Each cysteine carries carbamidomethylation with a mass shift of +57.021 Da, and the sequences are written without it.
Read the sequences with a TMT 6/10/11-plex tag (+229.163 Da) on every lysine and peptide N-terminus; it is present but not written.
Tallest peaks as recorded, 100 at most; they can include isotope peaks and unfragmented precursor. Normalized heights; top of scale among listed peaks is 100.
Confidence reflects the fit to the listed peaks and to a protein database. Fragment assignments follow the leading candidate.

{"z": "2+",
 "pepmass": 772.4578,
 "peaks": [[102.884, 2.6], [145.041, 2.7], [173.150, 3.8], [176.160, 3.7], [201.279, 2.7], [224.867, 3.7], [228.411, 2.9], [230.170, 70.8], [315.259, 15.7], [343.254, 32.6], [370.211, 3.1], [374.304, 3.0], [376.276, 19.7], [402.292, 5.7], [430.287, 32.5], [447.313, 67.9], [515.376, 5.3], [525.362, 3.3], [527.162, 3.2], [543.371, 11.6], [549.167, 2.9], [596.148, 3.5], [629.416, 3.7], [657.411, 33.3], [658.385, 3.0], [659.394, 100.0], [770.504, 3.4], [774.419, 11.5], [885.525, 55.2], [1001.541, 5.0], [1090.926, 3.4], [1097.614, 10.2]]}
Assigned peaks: y1 at 376.276, y2 at 447.313, y4 at 659.394, y5 at 774.419, y7 at 1001.541, b1 at 343.254, b2 at 430.287, b3 at 543.371, b4 at 657.411, b5 at 770.504, b6 at 885.525, b8 at 1097.614, b3-H2O at 525.362, a1 at 315.259, a2 at 402.292, a3 at 515.376, a4 at 629.416, cleaved tag at 230.170
Best match: LSLNIDPDAK
Confidence in the match: near certain, 99%
Alternative assignments: none
PTMs: only the fixed ones
Formula: C63[13C]8H120N14[15N]2O21
Precursor error: -0.8 ppm
Bond coverage: 8 of 9
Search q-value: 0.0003

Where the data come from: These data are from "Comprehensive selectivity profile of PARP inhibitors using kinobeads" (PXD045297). Material from Homo sapiens was analysed. The sample: material: lysate mix of HEK293, K-562, HepG2 cells and placenta; method: kinobeads pull-down, TMT labelled. Protease used: trypsin.